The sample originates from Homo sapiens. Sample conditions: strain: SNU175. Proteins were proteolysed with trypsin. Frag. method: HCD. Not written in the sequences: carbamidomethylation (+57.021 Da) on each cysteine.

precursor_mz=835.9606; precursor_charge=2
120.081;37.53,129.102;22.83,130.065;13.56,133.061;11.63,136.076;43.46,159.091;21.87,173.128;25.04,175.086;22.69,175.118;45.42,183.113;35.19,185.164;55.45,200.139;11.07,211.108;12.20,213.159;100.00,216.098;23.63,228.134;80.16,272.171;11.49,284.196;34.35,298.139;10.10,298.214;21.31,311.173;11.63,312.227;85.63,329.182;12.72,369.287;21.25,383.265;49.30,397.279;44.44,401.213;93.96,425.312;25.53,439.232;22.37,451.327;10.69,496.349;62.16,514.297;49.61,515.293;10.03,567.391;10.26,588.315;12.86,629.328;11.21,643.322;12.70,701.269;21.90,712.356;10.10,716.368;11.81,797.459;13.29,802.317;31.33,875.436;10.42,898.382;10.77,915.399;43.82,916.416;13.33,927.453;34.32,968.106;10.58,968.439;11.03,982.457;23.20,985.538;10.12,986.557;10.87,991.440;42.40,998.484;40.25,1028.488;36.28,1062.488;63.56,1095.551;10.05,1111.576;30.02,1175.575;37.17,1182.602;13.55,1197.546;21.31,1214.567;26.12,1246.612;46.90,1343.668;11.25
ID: LVVLAIANTM(ox)DLPER (99%)
PTMs: oxidation on M10
Elemental formula: C73H127N19O23S
Intensity explained: 54%
Backbone bonds with an ion: 10 of 14
Source protein: Origin recognition complex subunit 1 (ORC1, Q13415)
Location: 647-661
Precursor neutral mass: 1669.907 Da
Order not fixed by the main ion series: L1-V2, N8-M10, P13-E14
Peak annotations: 175.118 y1, 185.164 a2, 213.159 b2, 284.196 int(VLA), 298.214 int(LAI), 312.227 b3, 383.265 int(VVLA), 397.279 int(VLAI), 401.213 y3, 425.312 b4, 496.349 b5, 514.297 y4, 629.328 y5, 712.356 y6-CH4SO, 927.453 y8-CH4SO, 991.440 y8, 998.484 y9-CH4SO, 1062.488 y9, 1111.576 y10-CH4SO, 1175.575 y10, 1182.602 y11-CH4SO, 1246.612 y11